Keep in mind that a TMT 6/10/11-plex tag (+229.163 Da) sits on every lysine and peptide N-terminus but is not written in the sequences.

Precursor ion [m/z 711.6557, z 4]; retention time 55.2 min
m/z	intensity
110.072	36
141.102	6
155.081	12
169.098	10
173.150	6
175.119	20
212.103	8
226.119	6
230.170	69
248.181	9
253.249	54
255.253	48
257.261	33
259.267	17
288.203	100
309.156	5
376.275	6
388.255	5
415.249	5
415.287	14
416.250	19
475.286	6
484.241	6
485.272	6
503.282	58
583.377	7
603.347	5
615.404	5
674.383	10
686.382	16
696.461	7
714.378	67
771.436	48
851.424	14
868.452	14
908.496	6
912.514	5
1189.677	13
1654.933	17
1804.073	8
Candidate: WSPNPGATSIGKPAIHPATVDLR
Match probability: 0.99
PTMs: only the fixed ones | Theoretical neutral mass: 2842.5859 Da | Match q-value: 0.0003 | Protein: Pyrophosphate--fructose 6-phosphate 1-phosphotransferase subunit alpha (PFP-ALPHA, A0A9D4WAF6)
Assignments: y1 at 175.119, y2 at 288.203, y5 at 603.347, y6 at 674.383, y7 at 771.436, y8 at 908.496, y11 at 1189.677, y15 at 1804.073, b1 at 416.250, b2 at 503.282, b4 at 714.378, b6 at 868.452, b12 at 1654.933, b2-18 at 485.272, b6-17 at 851.424, a1 at 388.255, a2 at 475.286, a4 at 686.382, int PA-28 at 141.102, int PG at 155.081, int PA at 169.098, int PN at 212.103, int PGA at 226.119, int PNP at 309.156, int GK at 415.287, int PATVD at 484.241, int GKPA at 583.377, int SIGK at 615.404, imm. H at 110.072, cleaved tag at 230.170

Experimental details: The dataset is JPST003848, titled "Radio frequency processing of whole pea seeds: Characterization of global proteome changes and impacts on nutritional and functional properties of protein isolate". organism=Lathyrus oleraceus subsp. oleraceus. Conditions of this sample: material: seed protein isolate. Peptides were produced with trypsin as the protease. MS instrument: Q Exactive.